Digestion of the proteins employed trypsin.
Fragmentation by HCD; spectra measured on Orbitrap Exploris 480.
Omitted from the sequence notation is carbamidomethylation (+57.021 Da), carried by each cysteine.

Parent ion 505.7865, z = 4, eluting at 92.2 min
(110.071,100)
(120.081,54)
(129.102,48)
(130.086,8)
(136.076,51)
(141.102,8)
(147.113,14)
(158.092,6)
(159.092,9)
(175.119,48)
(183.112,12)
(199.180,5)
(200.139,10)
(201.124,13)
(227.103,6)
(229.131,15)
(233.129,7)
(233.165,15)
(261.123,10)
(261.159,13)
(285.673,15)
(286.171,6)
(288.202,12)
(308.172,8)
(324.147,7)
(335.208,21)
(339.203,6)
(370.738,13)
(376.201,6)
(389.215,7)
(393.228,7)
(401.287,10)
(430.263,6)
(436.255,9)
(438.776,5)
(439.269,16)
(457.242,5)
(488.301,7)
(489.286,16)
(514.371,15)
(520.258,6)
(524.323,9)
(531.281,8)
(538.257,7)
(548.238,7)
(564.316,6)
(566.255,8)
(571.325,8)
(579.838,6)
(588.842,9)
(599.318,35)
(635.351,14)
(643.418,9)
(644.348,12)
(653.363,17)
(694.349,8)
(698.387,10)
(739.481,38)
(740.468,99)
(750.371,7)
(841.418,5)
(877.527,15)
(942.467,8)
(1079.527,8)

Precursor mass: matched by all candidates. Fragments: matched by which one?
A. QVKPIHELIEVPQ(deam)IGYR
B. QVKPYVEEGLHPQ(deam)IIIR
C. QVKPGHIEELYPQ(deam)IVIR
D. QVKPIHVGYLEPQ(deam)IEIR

B, QVKPYVEEGLHPQ(deam)IIIR. Count the b and y ions that match: 1 for A, 12 for B, 2 for C and 3 for D.

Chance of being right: 0.99
Peak identities:
110.071: Imm-H
740.468: y6+
136.076: Imm-Y
175.119: y1+
599.318: b5-NH3+
653.363: y11++
439.269: y7++
877.527: y7+
514.371: y4+
370.738: y6++
644.348: y11-H2O++
288.202: y2+
261.123: int PY
200.139: a2+
698.387: b6-NH3+
401.287: y3+
436.255: b4-NH3+
643.418: y5+
588.842: y10++
524.323: y9++
308.172: int GLH
233.129: int PY-CO
579.838: y10-H2O++
158.092: y1-NH3+
339.203: b3-NH3+
227.103: int PQ(deam)